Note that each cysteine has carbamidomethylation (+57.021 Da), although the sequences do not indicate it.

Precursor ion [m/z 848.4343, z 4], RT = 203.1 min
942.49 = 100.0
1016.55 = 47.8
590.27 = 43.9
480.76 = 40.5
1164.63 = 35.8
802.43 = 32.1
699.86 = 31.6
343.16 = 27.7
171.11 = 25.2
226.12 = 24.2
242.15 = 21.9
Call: FGVTAAAATVAAAGPAAAAAEEQTEFTIVLAEAGDK
Chance of being right: 60%
Precursor neutral mass: 3389.708 Da
Assigned peaks: 942.49 is b11-H2O; 1016.55 is y10; 590.27 is y6; 802.43 is y8; 343.16 is int AAAE; 171.11 is int VA; 226.12 is int AGP; 242.15 is int VAA

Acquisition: Sample species: Pseudomonas aeruginosa PAO1. Experimental condition: material: cells; medium: M9 minimal medium; time: 16 h (mid-log phase). Cleaved with trypsin. The mass spectrometer used for acquisition was Q Exactive.